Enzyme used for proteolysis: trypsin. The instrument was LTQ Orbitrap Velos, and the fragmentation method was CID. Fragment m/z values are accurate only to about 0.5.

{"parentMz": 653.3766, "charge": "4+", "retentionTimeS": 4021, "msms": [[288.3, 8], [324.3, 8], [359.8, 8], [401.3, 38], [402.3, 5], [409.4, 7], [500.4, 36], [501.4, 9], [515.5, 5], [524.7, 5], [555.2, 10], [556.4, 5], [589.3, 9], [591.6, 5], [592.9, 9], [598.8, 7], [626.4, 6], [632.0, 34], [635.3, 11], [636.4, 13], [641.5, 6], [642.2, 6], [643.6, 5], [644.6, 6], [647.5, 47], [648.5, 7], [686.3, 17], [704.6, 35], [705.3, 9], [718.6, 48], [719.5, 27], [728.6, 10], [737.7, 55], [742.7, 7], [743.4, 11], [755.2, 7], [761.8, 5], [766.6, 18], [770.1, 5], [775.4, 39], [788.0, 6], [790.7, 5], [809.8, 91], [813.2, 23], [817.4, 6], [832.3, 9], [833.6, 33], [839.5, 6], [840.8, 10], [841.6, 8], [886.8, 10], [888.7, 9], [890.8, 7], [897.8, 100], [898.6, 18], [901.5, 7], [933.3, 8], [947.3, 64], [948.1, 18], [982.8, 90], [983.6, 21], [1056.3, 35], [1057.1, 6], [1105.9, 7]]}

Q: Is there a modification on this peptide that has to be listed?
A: No reportable modification.

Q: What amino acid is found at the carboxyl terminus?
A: Arginine, R.

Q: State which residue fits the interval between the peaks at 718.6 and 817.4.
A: Between the peaks lies a gap of 98.8, matching valine (V), for which the residue mass is 99.1.

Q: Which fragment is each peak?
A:
* 288.3 = y2 +LR
* 401.3 = y3 +I
* 500.4 = y4 +V
* 647.5 = y5 +F
* 324.3 = y5^2
* 718.6 = y6 +A
* 359.8 = y6^2
* 817.4 = y7 +V
* 409.4 = y7^2
* 886.8 = y16^2
* 686.3 = y19^3 +VGK
* 766.6 = y22^3 +AAV
* 809.8 = y23^3 +E
* 833.6 = y24^3 +A
* 839.5 = b9
* 704.6 = b14^2
* 840.8 = b17^2 +GES
* 897.8 = b18^2 +I
* 947.3 = b19^2 +V
* 982.8 = b20^2 +A
* 1056.3 = b21^2 +F
* 1105.9 = b22^2 +V
* 737.7 = b22^3
* 775.4 = b23^3 +I
* 813.2 = b24^3 +L
* 636.4 = b7-H2O
* 832.3 = b17-H2O^2
* 888.7 = b18-H2O^2
* 555.2 = b6 or b17-H2O^3
* 402.3 = y3 13C
* 501.4 = y4 13C
* 648.5 = y5 13C
* 719.5 = y6 13C

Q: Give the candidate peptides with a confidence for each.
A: IAEAAVVGKPDEVKGESIVAFVILR
Match probability: 0.99
Competing matches: none

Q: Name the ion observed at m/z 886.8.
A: The peak at m/z 886.8 is y16^2: the last 16 residues (PDEVKGESIVAFVILR), charge 2+.